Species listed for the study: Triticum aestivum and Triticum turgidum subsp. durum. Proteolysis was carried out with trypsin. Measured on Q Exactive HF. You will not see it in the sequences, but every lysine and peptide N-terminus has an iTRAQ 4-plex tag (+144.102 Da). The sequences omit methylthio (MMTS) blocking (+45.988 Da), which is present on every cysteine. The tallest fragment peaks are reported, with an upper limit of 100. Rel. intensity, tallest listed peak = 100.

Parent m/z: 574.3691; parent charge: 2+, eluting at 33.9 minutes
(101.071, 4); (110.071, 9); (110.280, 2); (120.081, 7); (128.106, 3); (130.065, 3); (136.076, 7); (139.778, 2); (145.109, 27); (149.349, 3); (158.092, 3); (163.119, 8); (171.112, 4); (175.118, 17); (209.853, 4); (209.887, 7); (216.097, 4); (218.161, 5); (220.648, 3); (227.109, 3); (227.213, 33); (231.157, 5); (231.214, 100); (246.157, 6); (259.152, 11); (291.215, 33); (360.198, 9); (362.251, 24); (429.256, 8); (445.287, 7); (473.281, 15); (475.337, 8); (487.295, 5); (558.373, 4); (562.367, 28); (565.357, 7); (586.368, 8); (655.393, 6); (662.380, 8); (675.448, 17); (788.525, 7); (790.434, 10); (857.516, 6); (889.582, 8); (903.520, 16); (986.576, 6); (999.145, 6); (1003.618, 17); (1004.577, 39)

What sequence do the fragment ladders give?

For precursor m/z 574.3691 and charge 2+: neutral mass 1146.724 Da.

y series (read from the C-terminus; start 19.018, water plus a proton):
y1 291.215: +272.197 = K(+144.10)
y2 362.251: +71.036 = A
y3 475.337: +113.086 = L/I
y4 562.367: +87.030 = S
y5 675.448: +113.081 = L/I
y6 788.525: +113.077 = L/I
y7 889.582: +101.057 = T
Between the last y ion and the whole peptide (MH+): 258.15 = N with the terminal +144.10

The b series is read from the N-terminus and starts from a proton (1.007):
b1 259.152: +258.145 = N with the terminal +144.10
b2 360.198: +101.046 = T
b3 473.281: +113.083 = L/I
b4 586.368: +113.087 = L/I
b? 857.516: +271.148 = maybe D + R; order not shown
From the final b ion to the full peptide (MH+, water subtracted): 272.20 = K(+144.10)

Result: NTLLSIAK, 1146.722 Da (calculated). These steps cannot tell L from I.

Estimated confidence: firm
Peak assignments: y1 at 291.215, y2 at 362.251, y3 at 475.337, y4 at 562.367, y5 at 675.448, y6 at 788.525, y7 at 889.582, y7 2+ at 445.287, b1 at 259.152, b2 at 360.198, b3 at 473.281, b4 at 586.368, b7 at 857.516, b5-H2O at 655.393, a1 at 231.157, a4 at 558.373, precursor-H2O 2+ at 565.357, cleaved tag at 145.109